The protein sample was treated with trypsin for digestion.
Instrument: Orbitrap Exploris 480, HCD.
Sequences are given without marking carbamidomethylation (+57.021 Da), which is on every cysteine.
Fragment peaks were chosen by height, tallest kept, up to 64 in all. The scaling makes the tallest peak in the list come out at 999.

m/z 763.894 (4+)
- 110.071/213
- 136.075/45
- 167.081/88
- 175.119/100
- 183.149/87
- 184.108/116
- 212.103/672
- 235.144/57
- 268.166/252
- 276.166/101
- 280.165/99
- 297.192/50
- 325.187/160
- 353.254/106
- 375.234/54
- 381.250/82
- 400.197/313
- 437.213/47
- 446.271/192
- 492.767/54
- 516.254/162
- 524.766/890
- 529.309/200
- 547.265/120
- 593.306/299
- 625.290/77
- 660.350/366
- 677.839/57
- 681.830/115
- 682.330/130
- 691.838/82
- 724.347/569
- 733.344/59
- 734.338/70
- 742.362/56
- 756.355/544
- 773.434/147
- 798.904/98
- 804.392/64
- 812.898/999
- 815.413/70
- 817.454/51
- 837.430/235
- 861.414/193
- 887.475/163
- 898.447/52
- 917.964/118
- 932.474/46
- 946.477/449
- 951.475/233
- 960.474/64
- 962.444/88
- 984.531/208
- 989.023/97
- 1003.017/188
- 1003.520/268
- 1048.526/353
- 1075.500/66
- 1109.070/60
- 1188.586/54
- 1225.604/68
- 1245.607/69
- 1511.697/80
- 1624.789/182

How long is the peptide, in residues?
26 amino acid residues.

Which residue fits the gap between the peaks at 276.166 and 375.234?
The gap equals 99.068 and corresponds to valine (V), which has a residue mass of 99.068.

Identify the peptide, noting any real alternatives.
VYHFWQVDLGHELPIGLPNIMM[Oxidation]AVTR (98%)

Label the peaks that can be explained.
175.119 y1, 276.166 y2, 375.234 y3, 446.271 y4, 593.306 y5, 724.347 y6, 837.430 y7, 951.475 y8, 1048.526 y9, 524.766 y9^2+, 400.197 b3, 547.265 b4, 733.344 b5, 960.474 b7, 1075.500 b8, 1188.586 b9, 1245.607 b10, 691.838 b11^2+, 1511.697 b12, 756.355 b12^2+, 1624.789 b13, 812.898 b13^2+, 917.964 b15^2+, 946.477 b16^2+, 1003.017 b17^2+, 529.309 y5-64, 660.350 y6-64, 773.434 y7-64, 887.475 y8-64, 984.531 y9-64, 492.767 y9-64^2+, 516.254 y9-17^2+, 804.392 b13-17^2+, 235.144 a2, 932.474 a7, 184.108 int(PN-28), 212.103 int(PN), 268.166 int(PIG), 325.187 int(LPN), 381.250 int(LPIG), 437.213 int(LGHE), 110.071 Imm-H, 136.075 Imm-Y, 1003.520 b17^2+ isotope

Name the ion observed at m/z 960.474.
m/z 960.474 = b7; the first 7 residues (VYHFWQV), charge 1+.

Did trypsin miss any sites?
No, none.